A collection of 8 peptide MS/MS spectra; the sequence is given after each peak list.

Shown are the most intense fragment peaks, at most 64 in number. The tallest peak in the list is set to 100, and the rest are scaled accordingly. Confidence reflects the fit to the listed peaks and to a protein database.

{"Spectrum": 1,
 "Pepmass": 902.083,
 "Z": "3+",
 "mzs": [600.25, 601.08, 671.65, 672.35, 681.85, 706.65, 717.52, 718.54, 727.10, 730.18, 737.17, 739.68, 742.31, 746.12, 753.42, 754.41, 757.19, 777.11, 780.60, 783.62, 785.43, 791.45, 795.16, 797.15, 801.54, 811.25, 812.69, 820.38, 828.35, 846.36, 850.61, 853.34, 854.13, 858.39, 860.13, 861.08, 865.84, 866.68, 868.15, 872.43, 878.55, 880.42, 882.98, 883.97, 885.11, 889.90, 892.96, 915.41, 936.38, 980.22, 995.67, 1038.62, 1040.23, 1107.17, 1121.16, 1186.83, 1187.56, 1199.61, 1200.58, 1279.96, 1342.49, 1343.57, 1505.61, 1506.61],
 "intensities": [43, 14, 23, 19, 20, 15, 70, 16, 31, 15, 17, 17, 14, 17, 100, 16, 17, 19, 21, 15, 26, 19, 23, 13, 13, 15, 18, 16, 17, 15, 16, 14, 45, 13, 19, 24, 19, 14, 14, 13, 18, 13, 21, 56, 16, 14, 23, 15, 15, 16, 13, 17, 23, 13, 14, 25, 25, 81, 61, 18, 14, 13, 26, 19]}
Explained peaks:
1199.61: y10
600.25: y10²⁺
681.85: y11²⁺ +Y
717.52: y12²⁺ +A
746.12: y13²⁺ +G
868.15: y15²⁺ +DE
1342.49: b12
671.65: b12²⁺
1505.61: b13 +Y
753.42: b13²⁺
980.22: b17²⁺
1279.96: b22²⁺
1200.58: y10 isotope
1343.57: b12 isotope
1506.61: b13 isotope
Candidate sequences:
1) GGRPEFYYDEGAYPEQVDWIGQK, probability 90%

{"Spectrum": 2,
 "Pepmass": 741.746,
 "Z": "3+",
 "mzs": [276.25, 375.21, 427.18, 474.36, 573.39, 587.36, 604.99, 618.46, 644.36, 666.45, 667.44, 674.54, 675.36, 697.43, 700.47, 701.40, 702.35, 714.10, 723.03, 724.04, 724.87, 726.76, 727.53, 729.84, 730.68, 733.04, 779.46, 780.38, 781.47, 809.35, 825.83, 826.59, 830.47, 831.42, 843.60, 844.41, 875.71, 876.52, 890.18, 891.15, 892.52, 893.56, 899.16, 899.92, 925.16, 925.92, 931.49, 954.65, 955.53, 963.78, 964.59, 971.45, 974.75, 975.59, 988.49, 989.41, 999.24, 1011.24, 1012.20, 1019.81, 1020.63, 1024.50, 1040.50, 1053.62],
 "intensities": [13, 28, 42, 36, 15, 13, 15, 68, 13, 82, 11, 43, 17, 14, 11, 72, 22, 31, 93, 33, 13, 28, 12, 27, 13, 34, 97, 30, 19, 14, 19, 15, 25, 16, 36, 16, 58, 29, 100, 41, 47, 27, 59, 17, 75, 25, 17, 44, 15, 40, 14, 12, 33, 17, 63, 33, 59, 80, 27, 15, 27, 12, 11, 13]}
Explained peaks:
276.25: y2 +EK
375.21: y3 +V
474.36: y4 +V
573.39: y5 +V
644.36: y6 +A
701.40: y7 +G
830.47: y8 +E
931.49: y9 +T
988.49: y10 +G
587.36: y12²⁺ +NA
723.03: y15²⁺ +IAS
899.16: y19²⁺
963.78: y20²⁺ +E
427.18: b4
892.52: b9
618.46: b13²⁺
697.43: b15²⁺ +GT
875.71: b19²⁺
925.16: b20²⁺ +V
974.75: b21²⁺ +V
971.45: y10-NH3
666.45: y14²⁺ or b7
779.46: b8 or y16²⁺
702.35: y7 isotope
831.42: y8 isotope
893.56: b9 isotope
989.41: y10 isotope
Candidate sequences:
1) ALLEPAALIASNAGTEGAVVVEK, probability 99%

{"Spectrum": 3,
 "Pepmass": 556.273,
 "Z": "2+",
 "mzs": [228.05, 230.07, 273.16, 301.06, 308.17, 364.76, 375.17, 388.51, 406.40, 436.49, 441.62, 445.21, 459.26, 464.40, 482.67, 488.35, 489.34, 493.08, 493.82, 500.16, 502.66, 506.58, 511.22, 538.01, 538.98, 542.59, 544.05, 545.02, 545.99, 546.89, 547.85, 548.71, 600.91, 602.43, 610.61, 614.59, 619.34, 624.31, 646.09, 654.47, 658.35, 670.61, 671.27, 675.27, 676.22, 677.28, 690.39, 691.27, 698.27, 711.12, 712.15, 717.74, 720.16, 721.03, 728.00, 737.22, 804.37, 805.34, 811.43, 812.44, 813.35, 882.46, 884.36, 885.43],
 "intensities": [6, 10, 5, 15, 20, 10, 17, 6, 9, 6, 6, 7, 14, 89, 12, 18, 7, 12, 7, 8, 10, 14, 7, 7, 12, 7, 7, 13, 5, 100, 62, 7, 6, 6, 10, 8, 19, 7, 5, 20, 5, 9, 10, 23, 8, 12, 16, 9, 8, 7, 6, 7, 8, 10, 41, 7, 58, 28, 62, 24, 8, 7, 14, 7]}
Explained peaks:
375.17: y3 +SIR
488.35: y4 +I
619.34: y5 +M
690.39: y6 +A
804.37: y7 +N
308.17: b2 +FC[Carbamidomethyl]
493.08: b4 +NA
624.31: b5 +M
737.22: b6 +I
546.89: prec-H2O²⁺
489.34: y4 isotope
691.27: y6 isotope
805.34: y7 isotope
Candidate sequences:
1) FC[Carbamidomethyl]NAMISIR, probability 99%

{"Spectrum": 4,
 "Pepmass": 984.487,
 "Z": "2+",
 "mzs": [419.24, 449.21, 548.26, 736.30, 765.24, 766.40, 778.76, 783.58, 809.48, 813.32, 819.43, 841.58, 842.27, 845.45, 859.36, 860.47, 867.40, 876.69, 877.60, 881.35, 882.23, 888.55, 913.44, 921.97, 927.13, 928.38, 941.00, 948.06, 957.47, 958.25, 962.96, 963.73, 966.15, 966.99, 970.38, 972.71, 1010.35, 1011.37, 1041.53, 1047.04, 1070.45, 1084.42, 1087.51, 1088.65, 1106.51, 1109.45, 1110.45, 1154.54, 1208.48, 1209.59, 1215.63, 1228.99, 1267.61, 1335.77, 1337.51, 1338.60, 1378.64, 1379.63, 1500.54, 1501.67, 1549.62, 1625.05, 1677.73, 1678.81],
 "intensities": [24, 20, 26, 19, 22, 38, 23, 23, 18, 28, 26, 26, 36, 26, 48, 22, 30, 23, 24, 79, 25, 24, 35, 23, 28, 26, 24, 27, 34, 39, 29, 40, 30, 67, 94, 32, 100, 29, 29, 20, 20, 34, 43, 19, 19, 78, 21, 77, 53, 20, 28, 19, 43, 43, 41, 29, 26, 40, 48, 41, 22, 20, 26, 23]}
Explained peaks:
419.24: y4
548.26: y5 +E
766.40: y7 +M[Oxidation]A
881.35: y8 +D
1010.35: y9 +E
1109.45: y10 +V
1208.48: y11 +V
1337.51: y12 +E
1500.54: y13 +Y
859.36: b8
1087.51: b10 +VE
1549.62: b14
1677.73: b15 +Q
860.47: b8 isotope
882.23: y8 isotope
1011.37: y9 isotope
1088.65: b10 isotope
1110.45: y10 isotope
1209.59: y11 isotope
1338.60: y12 isotope
1501.67: y13 isotope
1678.81: b15 isotope
Candidate sequences:
1) ALGLLYEVVEDM[Oxidation]AEQSGK, probability 99%

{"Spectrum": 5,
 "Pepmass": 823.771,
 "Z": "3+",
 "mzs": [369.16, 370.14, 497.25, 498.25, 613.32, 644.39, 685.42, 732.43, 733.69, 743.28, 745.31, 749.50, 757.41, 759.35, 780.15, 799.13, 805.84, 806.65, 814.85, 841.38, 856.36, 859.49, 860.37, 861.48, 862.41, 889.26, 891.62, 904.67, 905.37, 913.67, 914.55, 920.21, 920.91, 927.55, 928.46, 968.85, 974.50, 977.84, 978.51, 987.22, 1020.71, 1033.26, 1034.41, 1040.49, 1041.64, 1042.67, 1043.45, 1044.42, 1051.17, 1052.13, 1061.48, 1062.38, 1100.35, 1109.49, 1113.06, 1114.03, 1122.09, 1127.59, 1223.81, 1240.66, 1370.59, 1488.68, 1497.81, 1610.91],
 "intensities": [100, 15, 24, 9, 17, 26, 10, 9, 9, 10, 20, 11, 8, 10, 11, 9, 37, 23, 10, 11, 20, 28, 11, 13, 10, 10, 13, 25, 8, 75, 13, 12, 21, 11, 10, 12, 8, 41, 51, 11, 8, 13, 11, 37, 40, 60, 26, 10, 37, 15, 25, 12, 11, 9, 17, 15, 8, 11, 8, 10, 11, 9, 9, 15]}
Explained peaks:
369.16: y3 +PPR
497.25: y4 +Q
644.39: y5 +F
745.31: y6 +T
859.49: y7 +N
1122.09: y21²⁺
613.32: b6
856.36: b9 +GGE
927.55: b10 +A
1040.49: b11 +L
1127.59: b12 +S
1240.66: b13 +L
685.42: b14²⁺ +E
1497.81: b15 +Q
749.50: b15²⁺
1610.91: b16 +L
805.84: b16²⁺
913.67: b18²⁺ +NT
987.22: b19²⁺ +F
1051.17: b20²⁺ +Q
841.38: y7-H2O
891.62: y16-H2O²⁺
1113.06: y21-H2O²⁺
904.67: b18-H2O²⁺
978.51: b19-H2O²⁺
370.14: y3 isotope
498.25: y4 isotope
860.37: y7 isotope
Candidate sequences:
1) LLADSLGGEALSLEQLNTFQPPR, probability 99%

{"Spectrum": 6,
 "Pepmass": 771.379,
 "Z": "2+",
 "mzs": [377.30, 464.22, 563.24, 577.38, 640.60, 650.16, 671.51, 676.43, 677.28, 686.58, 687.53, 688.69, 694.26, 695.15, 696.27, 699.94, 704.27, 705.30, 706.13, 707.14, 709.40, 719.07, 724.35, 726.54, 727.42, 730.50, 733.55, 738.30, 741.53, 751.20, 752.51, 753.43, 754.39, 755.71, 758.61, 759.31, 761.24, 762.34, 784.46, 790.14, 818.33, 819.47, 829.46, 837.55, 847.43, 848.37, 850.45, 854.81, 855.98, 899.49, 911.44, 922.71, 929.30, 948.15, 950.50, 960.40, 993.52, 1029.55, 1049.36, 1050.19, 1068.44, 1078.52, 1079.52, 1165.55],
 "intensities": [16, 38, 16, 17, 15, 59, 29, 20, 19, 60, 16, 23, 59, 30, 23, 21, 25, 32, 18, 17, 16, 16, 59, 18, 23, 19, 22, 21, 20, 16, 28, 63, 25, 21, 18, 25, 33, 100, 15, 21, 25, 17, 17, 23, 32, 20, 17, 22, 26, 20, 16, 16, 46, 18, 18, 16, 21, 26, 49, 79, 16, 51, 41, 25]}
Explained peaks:
377.30: y3 +SDR
464.22: y4 +S
577.38: y5 +L
724.35: y6 +F
837.55: y7 +I
950.50: y8 +I
1079.52: y9 +E
705.30: b6
818.33: b7 +I
1078.52: b9 +FL
1165.55: b10 +S
762.34: prec-H2O²⁺
706.13: b6 isotope
819.47: b7 isotope
Candidate sequences:
1) GEEFEIIFLSSDR, probability 99%

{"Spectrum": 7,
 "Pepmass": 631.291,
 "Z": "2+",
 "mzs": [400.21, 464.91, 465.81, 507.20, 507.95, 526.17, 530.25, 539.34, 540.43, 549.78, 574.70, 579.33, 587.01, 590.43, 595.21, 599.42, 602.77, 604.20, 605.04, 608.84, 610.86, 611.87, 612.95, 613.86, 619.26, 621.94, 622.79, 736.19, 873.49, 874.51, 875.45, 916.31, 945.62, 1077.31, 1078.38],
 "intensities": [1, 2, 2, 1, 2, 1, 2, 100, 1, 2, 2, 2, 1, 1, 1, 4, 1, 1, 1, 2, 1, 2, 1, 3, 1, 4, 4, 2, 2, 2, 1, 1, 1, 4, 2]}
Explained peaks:
1077.31: y10
539.34: y10²⁺
1078.38: y10 isotope
Candidate sequences:
1) LAPEDAGM[Oxidation]DQAK, probability 90%

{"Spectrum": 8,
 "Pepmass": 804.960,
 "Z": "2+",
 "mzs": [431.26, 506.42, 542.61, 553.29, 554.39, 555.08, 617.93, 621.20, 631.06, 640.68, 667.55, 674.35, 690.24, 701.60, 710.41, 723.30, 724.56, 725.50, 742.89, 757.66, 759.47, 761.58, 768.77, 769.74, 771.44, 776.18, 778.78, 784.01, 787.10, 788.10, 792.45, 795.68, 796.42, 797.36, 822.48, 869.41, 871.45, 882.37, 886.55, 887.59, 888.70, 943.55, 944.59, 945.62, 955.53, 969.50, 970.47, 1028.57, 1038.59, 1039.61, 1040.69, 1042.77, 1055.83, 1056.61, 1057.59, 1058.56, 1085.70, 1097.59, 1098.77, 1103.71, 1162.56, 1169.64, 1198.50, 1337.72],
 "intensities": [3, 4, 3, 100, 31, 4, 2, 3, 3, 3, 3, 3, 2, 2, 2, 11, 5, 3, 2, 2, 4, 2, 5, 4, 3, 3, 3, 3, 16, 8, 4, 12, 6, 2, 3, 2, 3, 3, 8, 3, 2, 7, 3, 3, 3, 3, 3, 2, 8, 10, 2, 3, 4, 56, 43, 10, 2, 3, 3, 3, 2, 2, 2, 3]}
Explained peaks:
553.29: y5
723.30: y7 +GI
822.48: y8 +V
674.35: b6
886.55: b8 +LV
943.55: b9 +G
1056.61: b10 +I
1337.72: b13 +PPS
869.41: b8-NH3
1038.59: b10-H2O
1039.61: b10-NH3
759.47: a7
1028.57: a10
795.68: prec-H2O²⁺
554.39: y5 isotope
887.59: b8 isotope
944.59: b9 isotope
1040.69: b10-NH3 isotope
1057.59: b10 isotope
Candidate sequences:
1) LLGQFDLVGIPPSPR, probability 90%

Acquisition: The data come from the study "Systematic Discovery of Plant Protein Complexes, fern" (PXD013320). Sample: Ceratopteris richardii. Protease used: trypsin. The instrument used was Orbitrap Fusion. Low-resolution MS/MS; allow 0.5 m/z on fragment masses.